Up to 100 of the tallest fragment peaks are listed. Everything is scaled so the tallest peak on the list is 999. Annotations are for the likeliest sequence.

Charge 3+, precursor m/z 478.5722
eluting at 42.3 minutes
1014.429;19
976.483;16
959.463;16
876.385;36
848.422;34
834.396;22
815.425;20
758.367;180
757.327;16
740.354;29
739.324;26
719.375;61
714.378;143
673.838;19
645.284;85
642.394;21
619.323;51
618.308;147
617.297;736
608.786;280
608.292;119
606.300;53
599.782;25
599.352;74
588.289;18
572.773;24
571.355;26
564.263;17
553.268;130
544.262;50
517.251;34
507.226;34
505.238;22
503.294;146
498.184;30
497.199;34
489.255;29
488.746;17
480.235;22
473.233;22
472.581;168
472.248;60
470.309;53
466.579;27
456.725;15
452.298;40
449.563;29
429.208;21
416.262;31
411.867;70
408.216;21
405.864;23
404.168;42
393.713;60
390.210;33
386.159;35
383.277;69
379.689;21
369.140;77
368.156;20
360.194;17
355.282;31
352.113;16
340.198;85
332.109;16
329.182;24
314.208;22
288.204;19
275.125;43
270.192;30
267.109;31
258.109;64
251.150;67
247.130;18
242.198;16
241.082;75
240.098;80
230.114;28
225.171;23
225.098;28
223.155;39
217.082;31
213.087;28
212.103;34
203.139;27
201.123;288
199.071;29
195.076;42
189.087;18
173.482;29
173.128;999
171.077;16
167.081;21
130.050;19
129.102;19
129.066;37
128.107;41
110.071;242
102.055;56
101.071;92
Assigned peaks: {"y2": 203.139, "y3": 340.198, "y5": 606.300, "y6^2": 360.194, "y7": 848.422, "y8": 976.483, "y8^2": 488.746, "y9^2": 553.268, "y10^2": 617.297, "y10^3": 411.867, "y11^2": 673.838, "y11^3": 449.563, "b2": 201.123, "b3": 329.182, "y5-H2O": 588.289, "y8-NH3": 959.463, "y8-NH3^2": 480.235, "y9-H2O^2": 544.262, "y10-H2O^2": 608.292, "y10-NH3^2": 608.786, "a2": 173.128, "int HL-CO": 223.155, "int QE-CO": 230.114, "int QE-H2O": 240.098, "int HH-CO": 247.130, "int HL": 251.150, "int QE": 258.109, "int EH": 267.109, "int HH": 275.125, "int EHH-H2O": 386.159, "int EHH": 404.168, "int IEHH": 517.251, "Imm-Q": 101.071, "Imm-E": 102.055, "Imm-H": 110.071}
ID: SLQEQEIEHHLA
Match confidence: very strong
Modifications: none; Chemical formula: C61H96N18O22; Matched intensity: 59%; Bonds covered: 9 of 11; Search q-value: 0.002; Precursor neutral mass: 1432.695 Da; Residues whose order the peaks leave open: E8-H9, L11-A12

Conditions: The sample was obtained from Homo sapiens. Recorded for this sample: run type: fraction series; strain: SK-N-MC expressing HLA-A*02:01; material: cells; health: Ewing sarcoma; treatment: interferon gamma; dose: 100 IU/mL; time: 24 h; extract: HLA class I peptides (bb7.2 immunoprecipitation); fraction: 6. There was no protease digestion in this experiment. Instrument: Orbitrap Fusion (fragmentation by HCD).